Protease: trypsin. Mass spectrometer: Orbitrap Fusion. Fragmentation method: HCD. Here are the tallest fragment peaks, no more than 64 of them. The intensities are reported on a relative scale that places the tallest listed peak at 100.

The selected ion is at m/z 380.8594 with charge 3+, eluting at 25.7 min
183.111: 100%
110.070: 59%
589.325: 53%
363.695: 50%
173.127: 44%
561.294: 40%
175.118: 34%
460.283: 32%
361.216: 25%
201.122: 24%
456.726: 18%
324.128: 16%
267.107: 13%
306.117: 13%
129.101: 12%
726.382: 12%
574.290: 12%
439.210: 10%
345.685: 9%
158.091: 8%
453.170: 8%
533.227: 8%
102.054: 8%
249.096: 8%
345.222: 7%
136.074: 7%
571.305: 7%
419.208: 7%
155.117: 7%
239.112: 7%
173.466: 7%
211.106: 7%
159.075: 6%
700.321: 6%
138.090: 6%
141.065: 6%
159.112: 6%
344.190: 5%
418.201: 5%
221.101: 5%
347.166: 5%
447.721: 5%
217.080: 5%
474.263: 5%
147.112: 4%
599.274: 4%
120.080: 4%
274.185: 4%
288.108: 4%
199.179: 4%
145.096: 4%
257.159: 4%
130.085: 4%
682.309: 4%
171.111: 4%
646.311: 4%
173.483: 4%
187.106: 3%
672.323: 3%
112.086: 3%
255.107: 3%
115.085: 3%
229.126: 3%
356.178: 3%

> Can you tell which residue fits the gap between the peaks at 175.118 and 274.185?
It works out to 99.067, which fits valine (V) (residue mass 99.068).

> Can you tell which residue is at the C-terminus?
R, that is, arginine.

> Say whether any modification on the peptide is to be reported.
No modifications to list.

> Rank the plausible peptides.
EVGEHEVSVR, 99%

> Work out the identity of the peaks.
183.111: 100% ?
110.070: 59% imm. H
589.325: 53% y5
363.695: 50% y6(2+)
173.127: 44% ?
561.294: 40% ?
175.118: 34% y1
460.283: 32% y4
361.216: 25% y3
201.122: 24% a2
456.726: 18% y8(2+)
324.128: 16% internal GEH
267.107: 13% internal EH
306.117: 13% internal GEH-H2O
129.101: 12% ?
726.382: 12% y6
574.290: 12% ?
439.210: 10% ?
345.685: 9% ?
158.091: 8% y1-NH3
453.170: 8% internal GEHE
533.227: 8% ?
102.054: 8% a1
249.096: 8% internal EH-H2O
345.222: 7% ?
136.074: 7% ?
571.305: 7% ?
419.208: 7% y7-H2O(2+)
155.117: 7% ?
239.112: 7% internal EH-CO
173.466: 7% ?
211.106: 7% b2-H2O
159.075: 6% ?
700.321: 6% ?
138.090: 6% ?
141.065: 6% ?
159.112: 6% internal VS-CO
344.190: 5% y3-NH3
418.201: 5% ?
221.101: 5% ?
347.166: 5% ?
447.721: 5% y8-H2O(2+)
217.080: 5% ?
474.263: 5% ?
147.112: 4% ?
599.274: 4% ?
120.080: 4% ?
274.185: 4% y2
288.108: 4% ?
199.179: 4% ?
145.096: 4% ?
257.159: 4% y2-NH3
130.085: 4% ?
682.309: 4% ?
171.111: 4% ?
646.311: 4% ?
173.483: 4% ?
187.106: 3% internal VS
672.323: 3% ?
112.086: 3% imm. R-NH3
255.107: 3% ?
115.085: 3% ?
229.126: 3% ?
356.178: 3% ?